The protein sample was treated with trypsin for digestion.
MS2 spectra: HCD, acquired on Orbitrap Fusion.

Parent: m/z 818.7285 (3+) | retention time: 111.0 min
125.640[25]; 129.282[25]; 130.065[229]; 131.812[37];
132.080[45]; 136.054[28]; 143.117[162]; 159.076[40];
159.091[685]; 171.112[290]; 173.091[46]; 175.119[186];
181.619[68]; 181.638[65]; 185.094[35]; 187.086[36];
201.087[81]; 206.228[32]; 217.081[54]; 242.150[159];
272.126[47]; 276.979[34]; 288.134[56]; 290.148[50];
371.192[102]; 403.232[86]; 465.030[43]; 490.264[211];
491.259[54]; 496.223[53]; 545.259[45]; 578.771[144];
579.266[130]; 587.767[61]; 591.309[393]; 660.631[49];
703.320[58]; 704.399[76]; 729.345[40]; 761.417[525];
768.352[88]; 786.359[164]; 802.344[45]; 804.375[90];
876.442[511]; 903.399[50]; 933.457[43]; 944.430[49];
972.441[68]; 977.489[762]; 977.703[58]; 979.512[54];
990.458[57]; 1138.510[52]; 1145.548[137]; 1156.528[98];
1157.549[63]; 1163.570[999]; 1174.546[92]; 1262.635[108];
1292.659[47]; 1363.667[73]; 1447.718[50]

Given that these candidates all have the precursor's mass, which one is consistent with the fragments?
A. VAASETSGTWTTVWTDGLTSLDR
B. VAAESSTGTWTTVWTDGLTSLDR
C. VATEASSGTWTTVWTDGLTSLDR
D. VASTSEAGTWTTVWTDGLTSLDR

Best fit: B

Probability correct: 99%
Matched peaks: 1163.570 y10, 977.489 y9, 159.091 immonium W, 761.417 y7, 876.442 y8, 591.309 y5, 171.112 b2, 490.264 y4, 175.119 y1, 786.359 b9-H2O, 143.117 a2, 242.150 b3, 1145.548 y10-H2O, 1262.635 y11, 371.192 b4, 1174.546 b12-H2O, 804.375 b9, 403.232 y3, 201.087 int. AE, 704.399 y6, 1363.667 y12, 972.441 b10-H2O, 703.320 b8, 990.458 b10, 288.134 int. TW, 217.081 int. ES, 290.148 y2, 1447.718 y13-NH3, 272.126 int. AAE, 173.091 int. AE-CO, 545.259 b6, 159.076 int. TG